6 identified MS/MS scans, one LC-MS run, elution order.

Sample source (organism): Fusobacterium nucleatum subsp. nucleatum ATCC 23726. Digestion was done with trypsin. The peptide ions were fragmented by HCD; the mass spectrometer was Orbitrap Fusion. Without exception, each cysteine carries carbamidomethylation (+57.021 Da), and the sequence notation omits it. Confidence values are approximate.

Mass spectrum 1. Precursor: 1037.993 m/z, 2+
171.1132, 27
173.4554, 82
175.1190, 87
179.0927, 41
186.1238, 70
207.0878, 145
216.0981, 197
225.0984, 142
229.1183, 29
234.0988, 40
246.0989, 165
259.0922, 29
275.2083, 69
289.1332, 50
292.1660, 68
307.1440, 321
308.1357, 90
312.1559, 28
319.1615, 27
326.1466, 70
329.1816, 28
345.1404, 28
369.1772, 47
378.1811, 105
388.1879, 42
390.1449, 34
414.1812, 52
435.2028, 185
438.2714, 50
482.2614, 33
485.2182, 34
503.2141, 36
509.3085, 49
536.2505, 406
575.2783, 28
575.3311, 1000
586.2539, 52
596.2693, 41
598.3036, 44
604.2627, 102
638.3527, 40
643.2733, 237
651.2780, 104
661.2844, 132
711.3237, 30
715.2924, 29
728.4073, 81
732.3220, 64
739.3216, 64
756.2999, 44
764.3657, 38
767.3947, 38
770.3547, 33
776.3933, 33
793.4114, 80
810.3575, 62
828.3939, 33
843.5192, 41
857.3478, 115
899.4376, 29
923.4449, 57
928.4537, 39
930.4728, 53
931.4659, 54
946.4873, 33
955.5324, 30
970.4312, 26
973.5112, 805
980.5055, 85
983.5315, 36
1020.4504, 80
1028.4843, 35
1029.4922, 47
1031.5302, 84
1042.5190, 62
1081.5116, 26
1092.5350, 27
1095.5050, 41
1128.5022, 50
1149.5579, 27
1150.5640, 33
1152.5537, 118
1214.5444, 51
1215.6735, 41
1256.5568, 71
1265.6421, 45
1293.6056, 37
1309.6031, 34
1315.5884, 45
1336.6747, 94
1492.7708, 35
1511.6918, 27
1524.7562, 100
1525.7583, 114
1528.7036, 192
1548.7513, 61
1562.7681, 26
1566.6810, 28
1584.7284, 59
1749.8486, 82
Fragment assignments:
ion	m/z
y(2) +KK	275.21
y(3) +Y	438.27
y(4) +A	509.31
y(5) +E	638.35
y(6) +E	767.39
y(8) +NV	980.51
y(10) +GD	1152.55
y(11) +L	1265.64
y(12) +A	1336.67
y(14) +GV	1492.77
y(16) +PC	1749.85
b(2) +HS	225.10
b(3) +T	326.15
b(7)	739.32
b(8) +A	810.36
b(9) +L	923.44
b(15)	1566.68
b(2)-18	207.09
b(3)-18	308.14
b(12)-18^2	596.27
a(7)	711.32
precursor-17^2	1029.49
Call: HSTPCGVALGDNVEEAYKK (prob. 0.99)
Modifications: only the fixed ones

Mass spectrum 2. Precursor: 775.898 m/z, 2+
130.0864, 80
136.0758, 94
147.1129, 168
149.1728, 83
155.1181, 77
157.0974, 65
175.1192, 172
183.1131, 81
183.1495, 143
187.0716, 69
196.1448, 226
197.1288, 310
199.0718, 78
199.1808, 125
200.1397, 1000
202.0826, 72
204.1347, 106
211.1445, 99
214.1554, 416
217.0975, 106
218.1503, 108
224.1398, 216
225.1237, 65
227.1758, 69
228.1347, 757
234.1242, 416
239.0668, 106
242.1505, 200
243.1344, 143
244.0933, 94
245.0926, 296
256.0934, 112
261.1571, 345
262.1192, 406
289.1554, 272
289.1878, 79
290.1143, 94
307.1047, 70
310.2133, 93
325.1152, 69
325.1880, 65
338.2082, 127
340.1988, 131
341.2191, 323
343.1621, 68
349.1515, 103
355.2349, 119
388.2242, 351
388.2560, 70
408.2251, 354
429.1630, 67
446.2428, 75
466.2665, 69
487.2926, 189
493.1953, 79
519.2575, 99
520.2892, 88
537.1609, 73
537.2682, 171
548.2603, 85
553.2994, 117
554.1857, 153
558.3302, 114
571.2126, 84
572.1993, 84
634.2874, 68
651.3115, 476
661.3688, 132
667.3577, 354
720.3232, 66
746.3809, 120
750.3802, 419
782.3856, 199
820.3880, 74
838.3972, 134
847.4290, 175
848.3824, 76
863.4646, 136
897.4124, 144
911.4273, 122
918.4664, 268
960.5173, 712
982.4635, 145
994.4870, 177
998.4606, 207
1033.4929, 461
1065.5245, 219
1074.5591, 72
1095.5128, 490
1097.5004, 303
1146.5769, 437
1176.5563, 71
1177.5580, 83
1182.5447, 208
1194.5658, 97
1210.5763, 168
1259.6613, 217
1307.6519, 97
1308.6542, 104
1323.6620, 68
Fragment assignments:
ion	m/z
y(1) +R	175.12
y(8)	911.43
y(9) +A	982.46
y(10) +D	1097.50
y(11) +I	1210.58
y(12) +I	1323.66
b(2) +NI	228.13
b(3) +I	341.22
y(7)-64	746.38
y(8)-64	847.43
y(9)-64	918.47
y(10)-64	1033.49
y(11)-64	1146.58
y(12)-64	1259.66
a(2)	200.14
Call: NIIIDATNSSSM(ox)LR (prob. 0.90)
Modifications: oxidation on M12
Probably mixed in: EGSSNNPIVNEFGGK [z=2] - y(1) 147.11, b(2) 187.07, y(2) 204.13, y(3) 261.16, y(4) 408.23, y(5) 537.27, y(6) 651.31, y(7) 750.38, y(8) 863.46, y(9) 960.52, y(10) 1074.56

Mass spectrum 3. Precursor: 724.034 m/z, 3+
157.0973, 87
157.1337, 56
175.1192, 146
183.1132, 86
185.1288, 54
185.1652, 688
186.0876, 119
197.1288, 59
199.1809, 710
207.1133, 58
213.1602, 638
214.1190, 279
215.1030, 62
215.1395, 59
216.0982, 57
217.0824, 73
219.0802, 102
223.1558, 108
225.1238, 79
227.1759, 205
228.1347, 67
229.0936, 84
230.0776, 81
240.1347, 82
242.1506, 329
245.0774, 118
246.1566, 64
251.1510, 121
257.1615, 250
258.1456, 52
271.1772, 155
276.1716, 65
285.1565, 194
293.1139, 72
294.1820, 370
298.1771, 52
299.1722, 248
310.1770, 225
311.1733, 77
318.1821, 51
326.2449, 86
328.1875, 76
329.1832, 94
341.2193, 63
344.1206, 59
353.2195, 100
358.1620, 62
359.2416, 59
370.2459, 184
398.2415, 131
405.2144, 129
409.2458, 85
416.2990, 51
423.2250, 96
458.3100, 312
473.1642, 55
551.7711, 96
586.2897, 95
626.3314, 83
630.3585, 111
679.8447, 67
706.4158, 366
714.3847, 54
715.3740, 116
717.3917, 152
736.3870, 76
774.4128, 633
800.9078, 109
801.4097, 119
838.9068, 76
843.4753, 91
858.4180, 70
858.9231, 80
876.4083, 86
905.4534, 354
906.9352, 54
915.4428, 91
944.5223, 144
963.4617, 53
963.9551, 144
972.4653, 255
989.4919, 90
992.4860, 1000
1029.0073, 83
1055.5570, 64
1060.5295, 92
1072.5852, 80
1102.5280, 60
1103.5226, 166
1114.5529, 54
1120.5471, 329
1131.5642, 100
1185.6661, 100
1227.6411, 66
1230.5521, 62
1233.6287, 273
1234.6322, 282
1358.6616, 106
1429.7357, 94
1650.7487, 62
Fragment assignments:
ion	m/z
y(2) +FK	294.18
y(3) +E	423.23
y(4) +Y	586.29
y(5) +K	714.38
y(8) +RDE	1114.55
y(9) +I	1227.64
y(10)^2 +M	679.84
y(11)^2 +L	736.39
y(12)^2 +E	800.91
y(13)^2 +D	858.42
y(14)^2 +N	915.44
y(15)^2 +N	972.47
y(16)^2 +L	1029.01
b(2) +LL	227.18
b(3) +N	341.22
y(2)-18	276.17
y(3)-18	405.21
y(14)-17^2	906.94
y(15)-18^2	963.46
y(15)-17^2	963.96
a(2)	199.18
y(12)^2 13C	801.41
y(13)^2 13C	858.92
Call: LLNNDELMIRDEKYEFK (prob. 0.99)
Modifications: none
Probably mixed in: VILQSMGSGDVLAR [z=2] - y(1) 175.12, b(2) 213.16, y(2) 246.16, b(3) 326.24, y(3) 359.24, y(4) 458.31, y(6) 630.36, y(7) 717.39, y(8) 774.41, y(9) 905.45, y(10) 992.49, y(11) 1120.55, y(12) 1233.63

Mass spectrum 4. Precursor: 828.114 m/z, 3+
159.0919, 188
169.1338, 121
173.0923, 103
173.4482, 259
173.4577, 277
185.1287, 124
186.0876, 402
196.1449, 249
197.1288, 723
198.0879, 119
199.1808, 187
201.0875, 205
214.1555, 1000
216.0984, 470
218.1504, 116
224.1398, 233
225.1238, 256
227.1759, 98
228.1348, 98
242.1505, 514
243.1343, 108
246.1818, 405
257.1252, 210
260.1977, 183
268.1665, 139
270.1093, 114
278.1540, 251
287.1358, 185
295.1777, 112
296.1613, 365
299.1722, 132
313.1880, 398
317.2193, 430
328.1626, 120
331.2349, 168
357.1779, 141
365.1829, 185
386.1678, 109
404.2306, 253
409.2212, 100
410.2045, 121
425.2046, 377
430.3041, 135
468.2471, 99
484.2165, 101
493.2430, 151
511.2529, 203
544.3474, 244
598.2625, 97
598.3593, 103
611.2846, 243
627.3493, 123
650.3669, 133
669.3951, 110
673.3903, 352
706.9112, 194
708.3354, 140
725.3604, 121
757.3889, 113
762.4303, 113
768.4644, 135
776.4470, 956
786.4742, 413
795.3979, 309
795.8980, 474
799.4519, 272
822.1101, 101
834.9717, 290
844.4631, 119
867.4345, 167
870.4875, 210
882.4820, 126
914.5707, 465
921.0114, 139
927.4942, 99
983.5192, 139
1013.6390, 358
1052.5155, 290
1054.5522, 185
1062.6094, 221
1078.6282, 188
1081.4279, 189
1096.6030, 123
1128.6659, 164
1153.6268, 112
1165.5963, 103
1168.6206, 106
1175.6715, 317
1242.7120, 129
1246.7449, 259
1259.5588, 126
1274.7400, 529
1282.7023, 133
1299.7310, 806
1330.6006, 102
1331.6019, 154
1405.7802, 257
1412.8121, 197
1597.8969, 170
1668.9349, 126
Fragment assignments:
ion	m/z
y(2) +VK	246.18
y(3) +A	317.22
y(4) +I	430.30
y(5) +N	544.35
y(6) +E	673.39
y(7) +I	786.47
y(8) +K	914.57
y(9) +V	1013.64
y(10) +D	1128.67
y(11) +N	1242.71
y(12) +G	1299.73
y(12)^2	650.37
y(13) +I	1412.81
y(13)^2	706.91
y(15) +GQ	1597.90
y(15)^2	799.45
y(16) +A	1668.93
y(16)^2	834.97
y(17)^2 +A	870.49
y(18)^2 +T	921.01
b(2) +QL	242.15
b(3) +A	313.19
b(23)^2	1168.62
y(7)-18	768.46
y(12)-17	1282.70
y(14)-17^2	762.43
b(2)-18	224.14
b(2)-17	225.12
b(3)-18	295.18
b(3)-17	296.16
b(4)-18	409.22
b(4)-17	410.20
b(5)-17	511.25
b(7)-18	725.36
b(9)-18	867.43
b(11)-18	1052.52
b(12)-18	1165.60
a(2)	214.16
precursor-18^3	822.11
internal-TA	173.09
internal-LA	185.13
internal-AN	186.09
internal-NT-18	198.09
internal-NT	216.10
internal-NI	228.13
internal-IE	243.13
internal-AGQ	257.13
internal-ANT	287.14
internal-LAN	299.17
internal-AAGQ	328.16
internal-IEN	357.18
internal-GNDV	386.17
Call: QLANTNTAAGQIGNDVKIENIAVK (prob. 0.99)
Modifications: none

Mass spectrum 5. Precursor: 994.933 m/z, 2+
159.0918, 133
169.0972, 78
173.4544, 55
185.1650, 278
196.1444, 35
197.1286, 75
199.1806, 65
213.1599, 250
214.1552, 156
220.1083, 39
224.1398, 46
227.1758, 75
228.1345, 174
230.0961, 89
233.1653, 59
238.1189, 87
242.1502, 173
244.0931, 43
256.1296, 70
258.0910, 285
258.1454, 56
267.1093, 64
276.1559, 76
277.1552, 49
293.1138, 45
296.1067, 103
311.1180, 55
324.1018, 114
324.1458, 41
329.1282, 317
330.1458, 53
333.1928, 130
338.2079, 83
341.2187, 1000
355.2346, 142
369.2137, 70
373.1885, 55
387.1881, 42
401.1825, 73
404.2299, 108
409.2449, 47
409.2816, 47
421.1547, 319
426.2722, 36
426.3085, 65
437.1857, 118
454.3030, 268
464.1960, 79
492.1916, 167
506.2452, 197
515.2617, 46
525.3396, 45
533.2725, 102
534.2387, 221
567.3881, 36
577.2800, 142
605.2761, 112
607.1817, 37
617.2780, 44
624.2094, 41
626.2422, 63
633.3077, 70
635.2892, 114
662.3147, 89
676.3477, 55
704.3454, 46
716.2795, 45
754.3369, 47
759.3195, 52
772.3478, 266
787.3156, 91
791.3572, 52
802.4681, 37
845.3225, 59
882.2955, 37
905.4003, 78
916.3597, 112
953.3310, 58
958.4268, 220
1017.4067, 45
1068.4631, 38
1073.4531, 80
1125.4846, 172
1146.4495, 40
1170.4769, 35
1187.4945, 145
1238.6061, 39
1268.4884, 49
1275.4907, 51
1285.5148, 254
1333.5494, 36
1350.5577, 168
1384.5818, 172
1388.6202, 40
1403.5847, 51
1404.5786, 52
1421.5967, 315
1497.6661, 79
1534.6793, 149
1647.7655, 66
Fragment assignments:
ion	m/z
y(2) +WK	333.19
y(3) +A	404.23
y(4) +E	533.27
y(5) +E	662.31
y(6) +E	791.36
y(7) +N	905.40
y(8) +Y	1068.46
y(9) +G	1125.48
y(10) +C	1285.51
y(11) +V	1384.58
y(12) +L	1497.67
b(2) +AP	169.10
b(3) +C	329.13
b(4) +Y	492.19
b(5) +L	605.28
b(6) +V	704.35
y(4)-18	515.26
y(10)-17	1268.49
b(3)-18	311.12
a(4)	464.20
a(5)	577.28
a(6)	676.35
internal-LVC	373.19
internal-PCY	421.15
internal-CYL	437.19
internal-PCYL	534.24
internal-PCYLV	633.31
immonium W	159.09
Call: APCYLVCGYNEEEAWK (prob. 0.99)
Modifications: only the fixed ones
Probably mixed in: LVQLIAYNDWHETEEK [z=2] - b(2) 213.16, y(2) 276.16, b(3) 341.22, b(4) 454.30, y(4) 506.25, b(5) 567.39, y(5) 635.29, y(6) 772.35, y(7) 958.43, y(8) 1073.45, y(9) 1187.49, y(10) 1350.56, y(11) 1421.60, y(12) 1534.68, y(13) 1647.77

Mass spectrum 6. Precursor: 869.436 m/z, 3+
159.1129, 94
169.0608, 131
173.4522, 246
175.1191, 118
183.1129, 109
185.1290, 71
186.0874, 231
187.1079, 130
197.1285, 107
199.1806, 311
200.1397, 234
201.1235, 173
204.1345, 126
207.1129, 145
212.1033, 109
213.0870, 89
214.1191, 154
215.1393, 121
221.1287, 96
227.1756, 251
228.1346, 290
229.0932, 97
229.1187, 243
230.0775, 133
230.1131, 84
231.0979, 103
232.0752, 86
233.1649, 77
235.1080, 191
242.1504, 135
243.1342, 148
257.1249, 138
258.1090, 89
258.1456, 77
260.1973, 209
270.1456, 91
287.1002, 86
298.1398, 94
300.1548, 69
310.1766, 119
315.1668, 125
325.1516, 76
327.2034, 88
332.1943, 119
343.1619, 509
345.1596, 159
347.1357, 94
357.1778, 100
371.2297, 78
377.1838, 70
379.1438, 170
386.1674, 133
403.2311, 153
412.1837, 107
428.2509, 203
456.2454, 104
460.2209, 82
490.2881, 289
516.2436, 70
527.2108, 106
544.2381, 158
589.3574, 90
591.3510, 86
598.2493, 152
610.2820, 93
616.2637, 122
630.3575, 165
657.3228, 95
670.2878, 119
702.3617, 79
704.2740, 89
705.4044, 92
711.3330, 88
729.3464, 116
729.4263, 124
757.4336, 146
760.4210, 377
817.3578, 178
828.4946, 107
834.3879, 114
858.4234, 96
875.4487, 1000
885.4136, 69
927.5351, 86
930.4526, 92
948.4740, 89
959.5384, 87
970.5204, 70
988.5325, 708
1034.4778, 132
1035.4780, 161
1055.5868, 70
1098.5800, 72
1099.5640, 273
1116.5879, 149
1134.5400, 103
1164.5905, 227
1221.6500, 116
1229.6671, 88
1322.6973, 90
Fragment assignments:
ion	m/z
y(2) +IK	260.20
y(4) +TE	490.29
y(5) +V	589.36
y(7) +GN	760.42
y(8) +D	875.45
y(9) +I	988.53
y(10) +Q	1116.59
y(11) +L	1229.67
b(2) +LD	229.12
b(3) +N	343.16
b(4) +L	456.25
b(7) +CAF	834.39
y(3)-18	371.23
y(8)-17	858.42
y(9)-18	970.52
y(10)-18	1098.58
y(10)-17	1099.56
b(3)-18	325.15
b(6)-17	670.29
b(7)-17	817.36
a(2)	201.12
a(3)	315.17
a(4)	428.25
internal-DGN	287.10
internal-LCA	345.16
internal-QID	357.18
internal-CAF	379.14
internal-DGNV	386.17
Call: LDNLCAFLDSNNLQIDGNVTEIK (prob. 0.90)
Modifications: only the fixed ones